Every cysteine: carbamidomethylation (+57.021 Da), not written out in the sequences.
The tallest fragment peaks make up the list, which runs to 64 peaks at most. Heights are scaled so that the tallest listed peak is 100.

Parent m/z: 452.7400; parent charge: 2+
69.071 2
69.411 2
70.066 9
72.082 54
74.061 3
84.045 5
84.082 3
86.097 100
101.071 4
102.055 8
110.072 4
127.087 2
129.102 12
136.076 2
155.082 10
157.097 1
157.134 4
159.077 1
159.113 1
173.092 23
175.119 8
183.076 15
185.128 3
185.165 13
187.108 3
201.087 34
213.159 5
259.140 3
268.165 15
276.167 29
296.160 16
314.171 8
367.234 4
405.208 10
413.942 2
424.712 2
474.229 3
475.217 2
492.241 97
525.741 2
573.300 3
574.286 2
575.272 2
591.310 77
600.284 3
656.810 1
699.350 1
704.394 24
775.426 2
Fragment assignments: 175.12 y(1), 276.17 y(2), 405.21 y(3), 492.24 y(4), 591.31 y(5), 296.16 y(5)(2+), 704.39 y(6), 775.43 y(7), 201.09 b(2), 314.17 b(3), 259.14 y(2)-NH3, 474.23 y(4)-H2O, 475.22 y(4)-NH3, 573.30 y(5)-H2O, 574.29 y(5)-NH3, 183.08 b(2)-H2O, 102.06 a(1), 173.09 a(2), 157.13 int AI-CO, 159.11 int VS-CO, 185.13 int AI, 185.17 int IV-CO, 187.11 int VS, 213.16 int IV, 72.08 immonium V, 74.06 immonium T, 84.05 immonium E-H2O, 86.10 immonium L/I
Proposed peptides:
1. EAIVSETR (confidence 0.99)
Mods: none; Chemical formula: C37H65N11O15; Monoisotopic mass: 903.4662 Da; Mass error: -0.8 ppm; Intensity explained: 87%; Backbone bonds with an ion: 7 of 7; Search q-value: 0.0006; Observed mass: 903.465 Da

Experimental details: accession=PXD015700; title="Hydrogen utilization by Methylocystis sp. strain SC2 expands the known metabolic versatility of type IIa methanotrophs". In terms of species, the sample is from Methylocystis hydrogenophila. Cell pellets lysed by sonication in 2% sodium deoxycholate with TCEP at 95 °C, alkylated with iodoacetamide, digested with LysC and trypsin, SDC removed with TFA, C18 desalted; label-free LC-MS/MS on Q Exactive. Sample conditions: strain: SC2; material: cells. The digesting enzyme was trypsin. Measurements were performed with Q Exactive as the instrument.